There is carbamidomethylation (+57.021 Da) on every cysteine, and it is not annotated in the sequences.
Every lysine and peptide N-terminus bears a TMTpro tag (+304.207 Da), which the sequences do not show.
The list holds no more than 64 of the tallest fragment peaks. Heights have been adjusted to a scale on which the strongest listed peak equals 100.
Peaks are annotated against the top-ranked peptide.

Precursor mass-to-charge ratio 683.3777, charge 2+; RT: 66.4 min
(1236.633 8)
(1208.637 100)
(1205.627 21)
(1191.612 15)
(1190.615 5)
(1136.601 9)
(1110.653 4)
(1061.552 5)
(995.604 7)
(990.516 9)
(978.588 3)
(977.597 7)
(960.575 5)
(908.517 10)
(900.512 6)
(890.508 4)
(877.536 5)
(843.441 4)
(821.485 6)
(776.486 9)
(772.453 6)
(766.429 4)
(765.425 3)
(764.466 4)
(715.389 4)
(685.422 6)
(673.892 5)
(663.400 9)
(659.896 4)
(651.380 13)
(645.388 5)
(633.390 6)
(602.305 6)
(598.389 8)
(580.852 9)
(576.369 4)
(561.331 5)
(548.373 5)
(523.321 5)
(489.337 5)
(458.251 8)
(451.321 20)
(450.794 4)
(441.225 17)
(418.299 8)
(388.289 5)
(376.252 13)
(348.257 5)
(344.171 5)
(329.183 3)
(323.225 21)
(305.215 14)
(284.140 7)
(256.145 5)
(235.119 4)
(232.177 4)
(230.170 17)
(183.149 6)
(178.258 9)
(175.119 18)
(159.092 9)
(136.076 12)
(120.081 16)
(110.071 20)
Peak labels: [(120.08, "immonium F"), (159.09, "immonium W"), (175.12, "y_1"), (305.22, "cleaved tag"), (344.17, "y_2-NH3"), (348.26, "a_1"), (376.25, "b_1"), (441.23, "y_3-NH3"), (458.25, "y_3"), (523.32, "b_2"), (602.31, "y_5"), (651.38, "b_3"), (715.39, "y_6"), (764.47, "b_4"), (821.49, "b_5"), (843.44, "y_7"), (890.51, "b_6-H2O"), (908.52, "b_6"), (990.52, "y_8")]
Peptide candidates: {"AFQLGSPWR": "75%", "AFQIGSPWR": "15%"}
Measured neutral mass: 1364.741 Da

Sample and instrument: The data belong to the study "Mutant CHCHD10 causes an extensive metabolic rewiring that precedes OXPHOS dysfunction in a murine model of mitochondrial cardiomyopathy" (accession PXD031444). Sample: Mus musculus. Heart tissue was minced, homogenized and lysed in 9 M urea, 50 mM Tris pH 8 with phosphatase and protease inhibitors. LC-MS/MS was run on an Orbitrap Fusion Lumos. Sample details: material: heart. Peptides were generated by digestion with trypsin. Precursors were fragmented using HCD; instrument: Orbitrap Fusion Lumos.